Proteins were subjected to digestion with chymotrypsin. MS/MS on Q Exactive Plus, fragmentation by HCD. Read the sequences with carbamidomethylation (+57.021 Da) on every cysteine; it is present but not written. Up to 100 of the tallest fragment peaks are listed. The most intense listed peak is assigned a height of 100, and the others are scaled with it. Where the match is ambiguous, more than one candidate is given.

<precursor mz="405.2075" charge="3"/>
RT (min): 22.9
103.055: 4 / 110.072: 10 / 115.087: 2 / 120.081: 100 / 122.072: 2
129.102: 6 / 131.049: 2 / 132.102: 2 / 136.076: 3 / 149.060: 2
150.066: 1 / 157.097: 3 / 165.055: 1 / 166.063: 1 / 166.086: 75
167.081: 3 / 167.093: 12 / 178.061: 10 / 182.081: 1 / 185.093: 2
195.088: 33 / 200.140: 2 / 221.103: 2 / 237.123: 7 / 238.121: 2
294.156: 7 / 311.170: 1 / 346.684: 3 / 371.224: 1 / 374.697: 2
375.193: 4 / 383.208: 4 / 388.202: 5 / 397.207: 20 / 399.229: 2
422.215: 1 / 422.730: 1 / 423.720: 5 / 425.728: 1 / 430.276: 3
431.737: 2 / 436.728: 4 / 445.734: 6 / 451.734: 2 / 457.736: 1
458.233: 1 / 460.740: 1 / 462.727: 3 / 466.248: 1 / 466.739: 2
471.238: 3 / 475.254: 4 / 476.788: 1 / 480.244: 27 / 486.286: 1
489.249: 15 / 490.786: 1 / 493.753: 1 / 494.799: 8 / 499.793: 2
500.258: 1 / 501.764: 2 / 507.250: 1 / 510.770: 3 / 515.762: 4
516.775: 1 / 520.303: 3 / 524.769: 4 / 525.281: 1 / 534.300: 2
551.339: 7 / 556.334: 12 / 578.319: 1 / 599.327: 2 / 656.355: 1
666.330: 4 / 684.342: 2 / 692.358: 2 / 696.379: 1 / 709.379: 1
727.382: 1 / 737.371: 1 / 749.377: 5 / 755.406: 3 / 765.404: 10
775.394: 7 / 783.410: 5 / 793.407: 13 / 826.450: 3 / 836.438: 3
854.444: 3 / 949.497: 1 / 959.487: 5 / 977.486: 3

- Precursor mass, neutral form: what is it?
  1212.601 Da; that is (m/z − 1.00728) times 3.

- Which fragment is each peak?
  y1	166.086
y2	237.123
b2	195.088
b3	294.156
b4	422.215
b5	578.319
b7	692.358
b7++	346.684
b8	793.407
b8++	397.207
b9++	445.734
b10	977.486
b10++	489.249
b11++	524.769
b8-H2O	775.394
b8-H2O++	388.202
b9-H2O++	436.728
b10-H2O	959.487
b10-H2O++	480.244
b11-H2O++	515.762
a2	167.093
a10	949.497
int. PS-CO	157.097
int. PS-H2O	167.081
int. PS	185.093
H immonium	110.072
F immonium	120.081

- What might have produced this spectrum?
  GHVQRGGTPSAF
How sure: almost certain

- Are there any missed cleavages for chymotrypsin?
  Missed cleavages: none.

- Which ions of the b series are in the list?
  b2, b3, b4, b5, b7, b8, b9, b10 and b11.

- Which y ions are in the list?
  y1 and y2.

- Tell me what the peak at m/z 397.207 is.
  m/z 397.207 is due to b8++, that is, the first 8 residues (GHVQRGGT), charge 2+.